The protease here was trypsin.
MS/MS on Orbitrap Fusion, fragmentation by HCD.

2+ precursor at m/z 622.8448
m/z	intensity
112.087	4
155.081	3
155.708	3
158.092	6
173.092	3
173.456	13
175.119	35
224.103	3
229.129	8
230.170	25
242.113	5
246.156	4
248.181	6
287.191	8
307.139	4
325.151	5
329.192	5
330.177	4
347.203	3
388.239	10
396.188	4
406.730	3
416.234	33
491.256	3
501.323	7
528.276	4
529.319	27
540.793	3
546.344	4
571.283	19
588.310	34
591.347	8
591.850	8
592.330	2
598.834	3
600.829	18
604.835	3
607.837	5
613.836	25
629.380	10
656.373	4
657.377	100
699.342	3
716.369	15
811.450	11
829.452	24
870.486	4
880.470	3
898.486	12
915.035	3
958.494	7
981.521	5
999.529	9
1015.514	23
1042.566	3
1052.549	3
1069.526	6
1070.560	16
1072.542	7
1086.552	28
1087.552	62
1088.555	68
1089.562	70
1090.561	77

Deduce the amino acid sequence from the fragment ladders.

Precursor record: m/z 622.8448 | charge 2+ | neutral mass 1243.675 Da.

Reading the y ions from the C-terminus, with water plus a proton (19.018) as the start:
y1 175.119: +156.101 = R
y2 246.156: +71.037 = A
y3 347.203: +101.047 = T
y5 491.256: +144.053 = a gap consistent with G + S
y6 588.310: +97.054 = P
y7 716.369: +128.059 = Q
y8 829.452: +113.083 = L/I
y9 958.494: +129.042 = E
Last y -> MH+ (whole peptide): 286.19 = G with the terminal +229.16

Reading from the N-terminal end, the b series starts at a proton (1.007):
b1 287.191: +286.184 = G with the terminal +229.16
b2 416.234: +129.043 = E
b3 529.319: +113.085 = L/I
b4 657.377: +128.058 = Q
b6 811.450: +154.073 = a gap consistent with G + P
b7 898.486: +87.036 = S
b8 999.529: +101.043 = T
b9 1070.560: +71.031 = A
Gap between the last b ion and the whole peptide (MH+, less water): 156.11 = R

Between the cleavages of b 811.450 and y 491.256, by the precursor mass: 57.02 = G

The spectrum matches [+229.1629]-GEIQPGSTAR, whose calculated mass is 1243.672 Da. The masses do not tell L from I, so that choice is not read from the ladders.

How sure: high, 99%
Marked peaks:
b4	657.377
y1	175.119
y6	588.310
b2	416.234
b3	529.319
tag ion	230.170
prec-H2O^2	613.836
y8	829.452
y6-NH3	571.283
b9	1070.560
y7	716.369
b7	898.486
b6	811.450
a4	629.380
a2	388.239
b8	999.529
y2-NH3	229.129
b1	287.191
y9	958.494
a3	501.323
y1-NH3	158.092
b8-H2O	981.521
internal PGS	242.113
y3-H2O	329.192
y3-NH3	330.177
y2	246.156
a7	870.486
immonium R-NH3	112.087
a9	1042.566
y5	491.256
y3	347.203
internal PGS-H2O	224.103
b7-H2O	880.470
y7-NH3	699.342
internal PG	155.081
internal TA	173.092
b9-H2O	1052.549